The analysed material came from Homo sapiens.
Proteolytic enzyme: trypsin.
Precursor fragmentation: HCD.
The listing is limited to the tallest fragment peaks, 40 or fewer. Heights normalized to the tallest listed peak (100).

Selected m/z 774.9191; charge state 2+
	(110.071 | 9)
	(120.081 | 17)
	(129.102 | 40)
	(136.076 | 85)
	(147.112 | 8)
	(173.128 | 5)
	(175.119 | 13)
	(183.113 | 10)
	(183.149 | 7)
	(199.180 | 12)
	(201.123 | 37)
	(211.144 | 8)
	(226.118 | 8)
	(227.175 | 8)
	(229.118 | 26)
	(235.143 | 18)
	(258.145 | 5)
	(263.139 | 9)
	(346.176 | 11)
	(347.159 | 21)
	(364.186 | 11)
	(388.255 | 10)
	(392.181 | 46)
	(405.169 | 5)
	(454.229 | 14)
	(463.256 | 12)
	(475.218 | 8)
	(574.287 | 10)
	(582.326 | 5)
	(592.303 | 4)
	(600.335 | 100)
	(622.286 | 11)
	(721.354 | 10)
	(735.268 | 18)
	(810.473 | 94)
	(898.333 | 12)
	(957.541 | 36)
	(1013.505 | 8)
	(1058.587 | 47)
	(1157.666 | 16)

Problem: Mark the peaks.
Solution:
120.081,imm. F
129.102,y1-H2O
136.076,imm. Y
147.112,y1
183.149,internal-PI-CO
201.123,a2
211.144,internal-PI
229.118,b2
235.143,internal-YV-CO
258.145,y2-NH3
263.139,internal-YV
346.176,internal-TFP
364.186,a3
388.255,y3
392.181,b3
454.229,internal-PDLQ
574.287,b5-H2O
582.326,y5-H2O
592.303,b5
600.335,y5
721.354,b6-H2O
810.473,y7
957.541,y8
1058.587,y9
1157.666,y10

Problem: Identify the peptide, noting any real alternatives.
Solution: N(+0.98)LYVTFPIPDLQK
Posterior probability: 0.99

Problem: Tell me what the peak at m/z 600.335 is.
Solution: Identity of m/z 600.335: y5 - the last 5 residues (PDLQK), charge 1+.

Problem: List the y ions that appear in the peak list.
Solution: y1, y3, y5, y7, y8, y9 and y10.

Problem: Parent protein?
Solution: Insulin-degrading enzyme (IDE, P14735), residues 312 to 324.

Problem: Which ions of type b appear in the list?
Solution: b2, b3 and b5.